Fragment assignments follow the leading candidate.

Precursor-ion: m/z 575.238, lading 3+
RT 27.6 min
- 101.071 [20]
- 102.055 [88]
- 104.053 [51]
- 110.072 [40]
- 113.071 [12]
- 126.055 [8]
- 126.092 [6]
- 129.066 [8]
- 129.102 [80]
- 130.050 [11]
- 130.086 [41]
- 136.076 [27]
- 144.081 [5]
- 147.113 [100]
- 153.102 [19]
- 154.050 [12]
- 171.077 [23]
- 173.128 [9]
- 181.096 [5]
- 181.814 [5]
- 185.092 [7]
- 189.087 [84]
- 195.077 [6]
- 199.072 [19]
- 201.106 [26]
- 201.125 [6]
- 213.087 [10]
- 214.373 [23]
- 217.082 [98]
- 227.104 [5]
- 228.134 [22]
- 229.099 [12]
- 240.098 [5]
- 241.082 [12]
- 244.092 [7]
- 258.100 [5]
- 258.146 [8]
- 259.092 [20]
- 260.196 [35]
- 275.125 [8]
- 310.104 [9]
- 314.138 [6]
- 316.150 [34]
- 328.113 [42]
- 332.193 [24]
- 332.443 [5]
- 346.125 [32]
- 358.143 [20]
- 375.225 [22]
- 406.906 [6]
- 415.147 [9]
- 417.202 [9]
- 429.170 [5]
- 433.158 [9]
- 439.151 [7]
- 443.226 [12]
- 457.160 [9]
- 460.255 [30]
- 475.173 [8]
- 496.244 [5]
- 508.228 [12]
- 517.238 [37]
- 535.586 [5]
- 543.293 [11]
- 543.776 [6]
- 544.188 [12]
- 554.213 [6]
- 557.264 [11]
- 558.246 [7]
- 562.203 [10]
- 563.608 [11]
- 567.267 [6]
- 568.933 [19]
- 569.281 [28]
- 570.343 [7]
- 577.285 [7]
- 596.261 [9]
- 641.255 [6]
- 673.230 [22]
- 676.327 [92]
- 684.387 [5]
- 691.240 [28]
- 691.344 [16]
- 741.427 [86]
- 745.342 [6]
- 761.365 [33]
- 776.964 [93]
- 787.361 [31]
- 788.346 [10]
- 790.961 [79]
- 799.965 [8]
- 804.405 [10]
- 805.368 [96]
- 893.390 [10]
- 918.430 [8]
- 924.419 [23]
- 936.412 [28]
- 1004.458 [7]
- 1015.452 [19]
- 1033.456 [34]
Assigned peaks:
147.113: y1
332.193: y3
460.255: y4
676.327: y6
805.368: y7
936.412: y8
1033.456: y9
517.238: y9++
217.082: b2
346.125: b3
433.158: b4
562.203: b5
691.240: b6
129.102: y1-H2O
130.086: y1-NH3
201.125: y2-NH3
443.226: y4-NH3
557.264: y5-H2O
558.246: y5-NH3
787.361: y7-H2O
788.346: y7-NH3
1015.452: y9-H2O
508.228: y9-H2O++
199.072: b2-H2O
328.113: b3-H2O
415.147: b4-H2O
544.188: b5-H2O
673.230: b6-H2O
189.087: a2
201.106: int(PM-CO)
227.104: int(EP)
229.099: int(PM)
241.082: int(EE-H2O)
244.092: int(DQ)
259.092: int(EE)
358.143: int(EPM)
429.170: int(DQNA)
101.071: imm. Q
102.055: imm. E
104.053: imm. M
Likeliest peptide: SEESEEPMETDQNAK (confidence 99%)
Share of listed intensity explained: 58%; Organism: Mus musculus; Neutral mass: 1722.692 Da; Stretches of unproven order: S1-E2, T10-D11, N13-A14

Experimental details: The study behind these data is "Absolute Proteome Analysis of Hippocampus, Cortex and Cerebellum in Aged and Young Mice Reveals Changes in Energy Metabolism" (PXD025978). Sampled organism(s): Mus musculus. Experimental condition: strain: C57BL/10J; extract: SDS lysate, MED FASP LysC and trypsin digest. Proteolytic enzyme: trypsin. Run on Q Exactive HF, fragmented with HCD.